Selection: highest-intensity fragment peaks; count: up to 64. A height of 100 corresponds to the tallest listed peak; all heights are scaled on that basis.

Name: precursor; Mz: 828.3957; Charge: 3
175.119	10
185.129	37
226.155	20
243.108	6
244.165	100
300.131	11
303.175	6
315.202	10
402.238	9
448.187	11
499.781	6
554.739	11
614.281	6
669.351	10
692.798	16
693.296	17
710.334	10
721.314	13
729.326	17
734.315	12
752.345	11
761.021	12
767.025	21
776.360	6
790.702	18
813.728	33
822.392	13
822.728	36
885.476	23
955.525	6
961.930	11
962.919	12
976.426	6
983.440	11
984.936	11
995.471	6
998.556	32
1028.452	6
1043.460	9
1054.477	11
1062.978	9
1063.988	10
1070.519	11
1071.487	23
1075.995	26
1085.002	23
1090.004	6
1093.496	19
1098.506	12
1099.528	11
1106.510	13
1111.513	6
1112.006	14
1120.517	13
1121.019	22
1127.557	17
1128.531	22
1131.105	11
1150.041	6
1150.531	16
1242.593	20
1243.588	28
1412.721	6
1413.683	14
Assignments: 185.129 b2, 226.155 y2-H2O, 244.165 y2, 315.202 y3, 402.238 y4, 499.781 y10++, 692.798 b12++, 693.296 b12++ iso1, 729.326 y20+++, 734.315 b13-H2O++, 767.025 y21+++, 790.702 y22+++, 822.392 precursor-H2O+++, 822.728 precursor-NH3+++, 976.426 b18-NH3++, 983.440 y18++, 984.936 b18++, 998.556 y10, 1070.519 b10, 1075.995 b20-H2O++, 1085.002 b20++, 1093.496 y20++, 1111.513 b21-H2O++, 1112.006 b21-NH3++, 1120.517 b21++, 1121.019 b21++ iso1, 1150.041 y21++, 1413.683 y13
Candidate: LALGYSHDVNFETPEGVTISAPK with a calcium ion in place of two protons (+37.947 Da) (unlocalised)
P(correct): 0.40
Other candidates: something unlisted 0.60

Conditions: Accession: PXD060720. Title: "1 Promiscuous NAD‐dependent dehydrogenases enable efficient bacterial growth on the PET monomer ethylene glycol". The sample analysed here came from Paracoccus denitrificans SD1. Recorded for this sample: material: cells. The enzyme used for digestion was trypsin. Fragment spectra were generated by HCD and measured on Orbitrap Exploris 480.